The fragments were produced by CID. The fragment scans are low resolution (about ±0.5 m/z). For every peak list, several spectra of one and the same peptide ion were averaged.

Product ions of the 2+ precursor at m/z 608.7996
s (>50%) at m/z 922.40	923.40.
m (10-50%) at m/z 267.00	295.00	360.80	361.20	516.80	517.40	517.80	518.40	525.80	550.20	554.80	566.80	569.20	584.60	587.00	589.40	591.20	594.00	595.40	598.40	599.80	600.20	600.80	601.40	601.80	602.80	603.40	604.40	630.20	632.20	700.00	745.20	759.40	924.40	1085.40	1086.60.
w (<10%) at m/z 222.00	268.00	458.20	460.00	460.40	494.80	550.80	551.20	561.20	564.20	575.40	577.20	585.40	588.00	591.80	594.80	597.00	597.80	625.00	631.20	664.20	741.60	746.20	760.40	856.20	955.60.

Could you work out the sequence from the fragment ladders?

Precursor at m/z 608.7996 and 2+, hence neutral mass 1215.585 Da.

In the y series, reading runs from the C-terminus and begins at water plus a proton (19.018):
y(n) 361.20: +342.18 = a gap that fits R + W (order open)
y(n) 460.00: +98.80 = V
y(n) 516.80: +56.80 = G
y(n) 630.20: +113.40 = L/I
y(n) 759.40: +129.20 = E
y(n) 922.40: +163.00 = Y
y(n) 1085.40: +163.00 = Y
What remains between the final y ion and the whole peptide (MH+)? 131.19 = M

Here is the b series, read from the N-terminus and starting from a proton (1.007):
b2 295.00: +293.99 = a gap that fits F + F, or F + M(+15.99), or M + Y, or M(+15.99) + M(+15.99) (order open)
b3 458.20: +163.20 = Y
b4 587.00: +128.80 = E
b(n) 856.20: +269.20 = a gap that fits L/I + R (order open)
b(n) 955.60: +99.40 = V
Taking water and the last b ion from MH+ leaves 242.98 = a gap that fits D + K/Q, or E + N, or G + W, or R + S (order open)

What the steps support is MYYELGVV[242.98 Da]; they leave the rest open. L = Leu or Ile.

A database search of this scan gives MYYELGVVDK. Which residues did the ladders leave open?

Gap 242.98 -> DK (243.122)
Total: 1215.585 Da calculated, 1215.585 Da from the precursor.

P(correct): 99%
Labelled peaks: a2 = 267.00, b2 = 295.00, y3 = 361.20, b3 = 458.20, y4 = 460.00, y5 = 516.80, b4-H2O = 569.20, b4 = 587.00, b4 iso1 = 588.00, precursor-H2O++ = 599.80, y6 = 630.20, y6 iso1 = 631.20, y7 = 759.40, y7 iso1 = 760.40, b7 = 856.20, y8 = 922.40, y8 iso1 = 923.40, b8 = 955.60, y9 = 1085.40